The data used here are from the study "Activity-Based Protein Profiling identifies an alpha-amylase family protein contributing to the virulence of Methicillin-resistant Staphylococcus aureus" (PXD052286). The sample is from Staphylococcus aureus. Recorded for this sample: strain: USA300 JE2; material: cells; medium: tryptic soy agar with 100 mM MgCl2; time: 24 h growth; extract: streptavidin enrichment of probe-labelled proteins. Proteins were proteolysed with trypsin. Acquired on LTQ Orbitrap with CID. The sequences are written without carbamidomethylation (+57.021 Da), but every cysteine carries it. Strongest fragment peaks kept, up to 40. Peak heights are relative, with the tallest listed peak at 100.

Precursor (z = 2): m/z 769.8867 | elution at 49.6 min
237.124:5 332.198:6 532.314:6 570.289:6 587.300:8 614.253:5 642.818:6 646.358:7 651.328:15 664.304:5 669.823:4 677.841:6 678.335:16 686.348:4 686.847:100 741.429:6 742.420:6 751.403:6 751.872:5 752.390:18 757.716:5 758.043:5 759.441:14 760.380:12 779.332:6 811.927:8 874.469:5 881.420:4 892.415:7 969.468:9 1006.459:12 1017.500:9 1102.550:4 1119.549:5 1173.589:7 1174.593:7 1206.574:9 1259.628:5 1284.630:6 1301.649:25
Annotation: y8 (969.468); b5 (570.289); b9 (1017.500); b11 +EL (1259.628)
Possible sequences:
1. EQQAIYNAVELNF	0.50
2. something else	0.50